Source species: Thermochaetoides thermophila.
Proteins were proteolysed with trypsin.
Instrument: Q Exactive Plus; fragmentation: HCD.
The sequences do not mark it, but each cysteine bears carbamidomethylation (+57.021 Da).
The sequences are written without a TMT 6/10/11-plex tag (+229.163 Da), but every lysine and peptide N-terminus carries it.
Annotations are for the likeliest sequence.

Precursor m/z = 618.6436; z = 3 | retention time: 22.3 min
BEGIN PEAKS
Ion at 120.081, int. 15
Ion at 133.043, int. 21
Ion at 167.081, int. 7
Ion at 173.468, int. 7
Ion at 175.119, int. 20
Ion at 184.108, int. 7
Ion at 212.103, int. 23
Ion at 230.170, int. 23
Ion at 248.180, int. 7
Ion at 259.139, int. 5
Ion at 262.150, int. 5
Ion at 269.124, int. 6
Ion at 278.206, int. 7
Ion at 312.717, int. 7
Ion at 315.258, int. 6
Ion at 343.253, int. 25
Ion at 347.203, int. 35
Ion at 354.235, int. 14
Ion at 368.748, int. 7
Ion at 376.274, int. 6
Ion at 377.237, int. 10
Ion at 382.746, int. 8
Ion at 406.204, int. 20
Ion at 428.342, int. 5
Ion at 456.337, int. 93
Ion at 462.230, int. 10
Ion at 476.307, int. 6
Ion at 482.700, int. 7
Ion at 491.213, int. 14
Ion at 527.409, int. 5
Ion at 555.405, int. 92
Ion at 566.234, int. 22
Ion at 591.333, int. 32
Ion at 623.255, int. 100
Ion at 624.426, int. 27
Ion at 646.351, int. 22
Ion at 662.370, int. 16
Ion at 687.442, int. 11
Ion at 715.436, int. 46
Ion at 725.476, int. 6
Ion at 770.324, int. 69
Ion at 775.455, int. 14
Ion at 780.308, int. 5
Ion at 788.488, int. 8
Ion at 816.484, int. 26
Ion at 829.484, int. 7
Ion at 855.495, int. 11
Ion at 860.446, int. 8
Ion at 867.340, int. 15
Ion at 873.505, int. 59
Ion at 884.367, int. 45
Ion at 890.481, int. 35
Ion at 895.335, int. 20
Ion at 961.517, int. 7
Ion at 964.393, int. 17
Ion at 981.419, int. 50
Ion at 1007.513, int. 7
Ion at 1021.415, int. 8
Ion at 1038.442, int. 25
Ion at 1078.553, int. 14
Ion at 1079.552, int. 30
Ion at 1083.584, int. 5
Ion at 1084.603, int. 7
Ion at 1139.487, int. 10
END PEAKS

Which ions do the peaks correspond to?
120.081 is immonium F | 133.043 is immonium C(cam) | 175.119 is y1 | 184.108 is int(PN-28) | 212.103 is int(PN) | 230.170 is intact tag | 262.150 is y2 | 269.124 is int(GPN) | 315.258 is a1 | 343.253 is b1 | 406.204 is y4 | 428.342 is a2 | 456.337 is b2 | 482.700 is y9-17^2 | 491.213 is y9^2 | 527.409 is a3 | 555.405 is b3 | 566.234 is y5 | 623.255 is y6 | 687.442 is a4 | 715.436 is b4 | 770.324 is y7 | 788.488 is a5 | 816.484 is b5 | 855.495 is b6-18 | 867.340 is y8-17 | 873.505 is b6 | 884.367 is y8 | 964.393 is y9-17 | 981.419 is y9 | 1021.415 is y10-17 | 1038.442 is y10 | 1084.603 is b8 | 1139.487 is y11

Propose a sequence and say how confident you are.
IIVCTGPNFGCGSSR [near certain, 99%]

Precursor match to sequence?
Theoretical m/z 618.6448; mass error -2.0 ppm.

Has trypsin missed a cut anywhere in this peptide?
There are none.

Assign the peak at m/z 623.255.
Ion y6 is the peak at m/z 623.255: the last 6 residues (GCGSSR), charge 1+.

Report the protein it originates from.
3-isopropylmalate dehydratase (CTHT_0030240, G0S3Q4, Chaetomium thermophilum), residues 614 to 628.